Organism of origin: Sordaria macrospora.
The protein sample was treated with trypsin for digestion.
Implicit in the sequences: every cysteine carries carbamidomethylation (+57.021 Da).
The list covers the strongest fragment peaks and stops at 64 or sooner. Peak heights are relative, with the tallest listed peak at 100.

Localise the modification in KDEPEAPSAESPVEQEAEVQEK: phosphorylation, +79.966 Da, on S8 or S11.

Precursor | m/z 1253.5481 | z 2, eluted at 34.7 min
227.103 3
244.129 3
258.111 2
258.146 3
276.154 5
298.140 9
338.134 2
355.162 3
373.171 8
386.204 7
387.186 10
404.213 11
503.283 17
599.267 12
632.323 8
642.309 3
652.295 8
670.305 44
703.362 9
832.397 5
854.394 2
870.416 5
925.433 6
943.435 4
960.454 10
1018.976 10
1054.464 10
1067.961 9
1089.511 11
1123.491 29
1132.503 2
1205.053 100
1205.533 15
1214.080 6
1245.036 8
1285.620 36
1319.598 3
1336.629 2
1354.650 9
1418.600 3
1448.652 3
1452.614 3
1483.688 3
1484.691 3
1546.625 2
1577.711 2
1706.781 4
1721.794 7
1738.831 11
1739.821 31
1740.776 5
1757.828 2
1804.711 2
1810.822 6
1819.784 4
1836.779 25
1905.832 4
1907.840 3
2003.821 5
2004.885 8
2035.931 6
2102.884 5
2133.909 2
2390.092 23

Answer: S11 (KDEPEAPSAES(ph)PVEQEAEVQEK). The fragment evidence, b9 at 925.433, b10 at 1054.464 and y12 at 1452.614, agrees with S11 but not with S8.

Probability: 0.99
Annotated peaks: 670.305 (b6); 1285.620 (y11); 1123.491 (b11-98); 1836.779 (y16); 503.283 (y4); 599.267 (b5); 1738.831 (y16-98); 1089.511 (y9); 404.213 (y3); 387.186 (y3-17); 1054.464 (b10); 960.454 (y8); 1354.650 (y12-98); 703.362 (y6); 298.140 (int(PEA)); 1245.036 (parent-17^2); 652.295 (b6-18); 632.323 (y5); 373.171 (b3); 2004.885 (b19-98); 386.204 (y3-18); 925.433 (b9); 2035.931 (y19-98); 2003.821 (b18); 276.154 (y2); 832.397 (y7); 2102.884 (b19); 1819.784 (y16-17); 943.435 (y8-17); 1905.832 (b18-98); 258.146 (y2-18); 1448.652 (b14-98); 1907.840 (y17); 1484.691 (y13-98 M+1); 227.103 (b2-17); 1452.614 (y12); 1319.598 (b13-98); 642.309 (a6); 244.129 (b2); 1483.688 (y13-98); 355.162 (b3-18); 1546.625 (b14); 854.394 (b8); 2133.909 (y19)